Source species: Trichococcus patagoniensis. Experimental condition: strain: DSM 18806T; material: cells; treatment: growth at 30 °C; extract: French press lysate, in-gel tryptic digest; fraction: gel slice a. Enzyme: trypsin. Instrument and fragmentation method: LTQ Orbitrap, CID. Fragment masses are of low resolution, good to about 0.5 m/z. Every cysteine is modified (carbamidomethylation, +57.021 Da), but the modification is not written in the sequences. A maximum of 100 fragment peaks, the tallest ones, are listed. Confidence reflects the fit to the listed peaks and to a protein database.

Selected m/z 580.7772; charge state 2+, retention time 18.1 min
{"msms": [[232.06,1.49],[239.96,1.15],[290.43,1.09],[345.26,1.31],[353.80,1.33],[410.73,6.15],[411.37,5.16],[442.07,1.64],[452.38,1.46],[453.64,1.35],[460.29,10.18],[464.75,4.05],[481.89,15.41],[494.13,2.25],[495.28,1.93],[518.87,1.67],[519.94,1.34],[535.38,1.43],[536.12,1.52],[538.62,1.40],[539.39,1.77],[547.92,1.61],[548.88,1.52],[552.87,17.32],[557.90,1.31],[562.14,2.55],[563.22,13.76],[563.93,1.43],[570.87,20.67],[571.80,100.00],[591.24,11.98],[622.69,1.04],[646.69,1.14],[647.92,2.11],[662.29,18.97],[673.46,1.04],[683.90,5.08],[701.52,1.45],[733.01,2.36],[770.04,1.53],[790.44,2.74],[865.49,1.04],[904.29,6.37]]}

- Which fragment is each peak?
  [(460.29, "y4"), (591.24, "y5 +M"), (662.29, "y6 +A"), (790.44, "y8 +GA"), (904.29, "y9 +N"), (411.37, "b4-NH3"), (571.80, "parent-H2O 2+")]

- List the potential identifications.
  #1 QQNGAAMS(+27.99)LGR, 90%

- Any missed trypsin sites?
  No missed sites.

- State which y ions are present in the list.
  y4, y5, y6, y8 and y9.

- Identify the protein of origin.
  Formate acetyltransferase (C8U37_10827, A0A2T5IKY9), residues 257 to 267.

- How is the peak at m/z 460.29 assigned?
  The peak at m/z 460.29 is assigned to y4, which represents the last 4 residues (SLGR), charge 1+.